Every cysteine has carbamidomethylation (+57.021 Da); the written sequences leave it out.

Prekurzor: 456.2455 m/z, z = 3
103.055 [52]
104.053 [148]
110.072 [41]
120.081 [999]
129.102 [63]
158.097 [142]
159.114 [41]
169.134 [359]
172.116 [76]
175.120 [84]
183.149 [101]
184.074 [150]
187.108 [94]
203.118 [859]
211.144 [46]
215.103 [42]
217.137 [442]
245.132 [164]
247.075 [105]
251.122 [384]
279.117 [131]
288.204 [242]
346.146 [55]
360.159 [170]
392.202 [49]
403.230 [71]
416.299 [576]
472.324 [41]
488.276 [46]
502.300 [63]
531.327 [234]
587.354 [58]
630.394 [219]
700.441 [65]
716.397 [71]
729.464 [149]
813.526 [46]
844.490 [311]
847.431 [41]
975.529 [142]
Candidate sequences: {"FMLMDVVDLRK": "99%"}
Chemical formula: C61H103N15O16S2; Calculated monoisotopic mass: 1365.7149 Da; Precursor error: -0.1 ppm; Cleavages seen: 7 of 10; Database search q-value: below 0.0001; Neutral mass: 1365.715 Da; Order not fixed by the main ion series: F1-M2, L9-K11
Labelled peaks: 120.08 = immonium F | 416.30 = y3 | 217.14 = internal-ML-CO | 251.12 = a2 | 844.49 = y7 | 531.33 = y4 | 630.39 = y5 | 360.16 = internal-LMD | 245.13 = internal-ML | 729.46 = y6 | 104.05 = immonium M | 975.53 = y8 | 279.12 = b2 | 247.08 = internal-MD | 187.11 = internal-DV-CO | 129.10 = y1-H2O | 346.15 = internal-MDV | 392.20 = b3 | 215.10 = internal-DV

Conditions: The material is from Neurospora crassa. Protein cleavage by trypsin. Instrument = Q Exactive.